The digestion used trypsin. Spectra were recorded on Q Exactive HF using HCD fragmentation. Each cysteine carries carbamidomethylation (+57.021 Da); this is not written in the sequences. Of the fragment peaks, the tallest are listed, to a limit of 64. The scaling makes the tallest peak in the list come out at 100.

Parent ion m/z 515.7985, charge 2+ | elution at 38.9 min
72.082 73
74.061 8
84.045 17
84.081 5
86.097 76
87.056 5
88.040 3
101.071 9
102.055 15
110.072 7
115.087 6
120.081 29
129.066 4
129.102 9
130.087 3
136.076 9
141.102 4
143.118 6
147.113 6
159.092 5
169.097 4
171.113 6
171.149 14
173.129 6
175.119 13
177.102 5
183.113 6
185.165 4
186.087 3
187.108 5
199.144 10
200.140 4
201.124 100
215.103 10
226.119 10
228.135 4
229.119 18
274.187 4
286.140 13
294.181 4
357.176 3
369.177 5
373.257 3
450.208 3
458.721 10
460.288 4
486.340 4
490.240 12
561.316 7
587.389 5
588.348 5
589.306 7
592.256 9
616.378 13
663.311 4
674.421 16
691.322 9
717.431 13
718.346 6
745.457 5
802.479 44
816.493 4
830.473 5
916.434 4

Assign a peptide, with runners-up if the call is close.
DIGASTLVVR
Estimated confidence: secure, 99%
Close rivals: none close

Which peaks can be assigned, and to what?
72.082 Imm-V, 74.061 Imm-T, 86.097 Imm-L/I, 88.040 a1, 101.071 int(GA-CO), 129.066 int(GA), 143.118 int(IG-CO), 171.113 int(IG), 171.149 int(VV-CO), 175.119 y1, 199.144 int(VV), 201.124 a2, 229.119 b2, 274.187 y2, 286.140 b3, 357.176 b4, 373.257 y3, 486.340 y4, 587.389 y5, 674.421 y6, 745.457 y7, 802.479 y8

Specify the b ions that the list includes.
b2, b3 and b4.

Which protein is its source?
GNAT family N-acetyltransferase (H16_A1458, Q0KBM8), residues 129 to 138.